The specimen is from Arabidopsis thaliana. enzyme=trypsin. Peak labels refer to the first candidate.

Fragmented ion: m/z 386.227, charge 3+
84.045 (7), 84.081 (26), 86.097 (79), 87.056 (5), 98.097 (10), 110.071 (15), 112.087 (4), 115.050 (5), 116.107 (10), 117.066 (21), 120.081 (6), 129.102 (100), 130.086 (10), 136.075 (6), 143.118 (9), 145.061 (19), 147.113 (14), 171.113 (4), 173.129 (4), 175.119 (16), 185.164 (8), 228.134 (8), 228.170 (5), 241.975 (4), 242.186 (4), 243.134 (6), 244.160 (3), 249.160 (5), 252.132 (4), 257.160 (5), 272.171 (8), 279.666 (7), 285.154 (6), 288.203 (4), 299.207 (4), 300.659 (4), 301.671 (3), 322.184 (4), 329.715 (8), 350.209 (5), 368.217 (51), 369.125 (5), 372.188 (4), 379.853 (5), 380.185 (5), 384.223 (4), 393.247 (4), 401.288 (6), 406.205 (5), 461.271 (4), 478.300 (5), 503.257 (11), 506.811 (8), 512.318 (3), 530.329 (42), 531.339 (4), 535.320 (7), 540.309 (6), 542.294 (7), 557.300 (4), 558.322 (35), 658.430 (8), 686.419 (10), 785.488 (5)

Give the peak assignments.
| m/z | ion |
|---|---|
| 147.113 | y1 |
| 461.271 | y5 |
| 558.322 | y6 |
| 279.666 | y6++ |
| 686.419 | y7 |
| 785.488 | y8 |
| 393.247 | y8++ |
| 478.300 | y10++ |
| 506.811 | y11++ |
| 535.320 | y12++ |
| 145.061 | b2 |
| 372.188 | b5 |
| 129.102 | y1-H2O |
| 130.086 | y1-NH3 |
| 242.186 | y2-H2O |
| 540.309 | y6-H2O |
| 117.066 | a2 |
| 228.134 | int GGL |
| 285.154 | int GGGL |
| 84.081 | K-NH3 immonium |
| 86.097 | L/I immonium |

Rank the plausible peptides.
SGGGLVKPGGSLK
Certainty: 0.99

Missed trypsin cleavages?
It has none.

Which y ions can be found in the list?
y1, y5, y6, y7, y8, y10, y11 and y12.

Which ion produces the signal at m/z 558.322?
At m/z 558.322: y6, corresponding to the last 6 residues (PGGSLK), charge 1+.